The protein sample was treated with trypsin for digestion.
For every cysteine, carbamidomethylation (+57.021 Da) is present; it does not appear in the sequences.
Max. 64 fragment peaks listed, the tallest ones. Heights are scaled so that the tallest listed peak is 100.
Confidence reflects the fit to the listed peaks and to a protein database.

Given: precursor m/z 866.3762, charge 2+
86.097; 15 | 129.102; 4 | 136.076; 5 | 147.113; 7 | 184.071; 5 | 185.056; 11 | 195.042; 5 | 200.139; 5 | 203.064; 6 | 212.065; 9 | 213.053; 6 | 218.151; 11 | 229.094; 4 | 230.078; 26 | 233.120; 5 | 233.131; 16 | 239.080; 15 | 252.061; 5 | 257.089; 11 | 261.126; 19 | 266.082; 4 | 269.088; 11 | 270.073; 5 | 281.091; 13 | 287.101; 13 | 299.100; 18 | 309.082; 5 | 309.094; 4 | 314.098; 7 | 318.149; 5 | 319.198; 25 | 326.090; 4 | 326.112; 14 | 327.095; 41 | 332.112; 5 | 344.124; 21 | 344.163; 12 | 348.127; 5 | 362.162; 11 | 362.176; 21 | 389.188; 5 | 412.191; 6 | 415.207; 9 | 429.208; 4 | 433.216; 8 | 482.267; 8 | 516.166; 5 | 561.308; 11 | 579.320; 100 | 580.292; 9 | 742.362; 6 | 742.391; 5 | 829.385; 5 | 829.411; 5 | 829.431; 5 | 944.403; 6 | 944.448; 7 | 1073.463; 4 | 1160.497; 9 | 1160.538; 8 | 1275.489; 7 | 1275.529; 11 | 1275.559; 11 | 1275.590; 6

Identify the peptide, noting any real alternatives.
DNGGIDSEDSYPYTAK (secure)

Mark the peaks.
m/z 86.097: imm L/I
m/z 129.102: y1-H2O+
m/z 136.076: imm Y
m/z 147.113: y1+
m/z 185.056: int DS-H2O
m/z 200.139: y2-H2O+
m/z 203.064: int DS
m/z 212.065: b2-H2O+
m/z 213.053: b2-NH3+
m/z 218.151: y2+
m/z 229.094: int NGG
m/z 230.078: b2+
m/z 233.131: int YP-CO
m/z 261.126: int YP
m/z 269.088: b3-H2O+
m/z 270.073: b3-NH3+
m/z 287.101: b3+
m/z 314.098: int DSE-H2O
m/z 319.198: y3+
m/z 326.112: b4-H2O+
m/z 327.095: b4-NH3+
m/z 332.112: int DSE
m/z 344.124: b4+
m/z 344.163: int PYT-H2O
m/z 362.176: int PYT
m/z 433.216: int PYTA
m/z 482.267: y4+
m/z 561.308: y5-H2O+
m/z 579.320: y5+
m/z 742.391: y6+
m/z 829.411: y7+
m/z 944.448: y8+
m/z 1073.463: y9+
m/z 1160.497: y10+
m/z 1275.529: y11+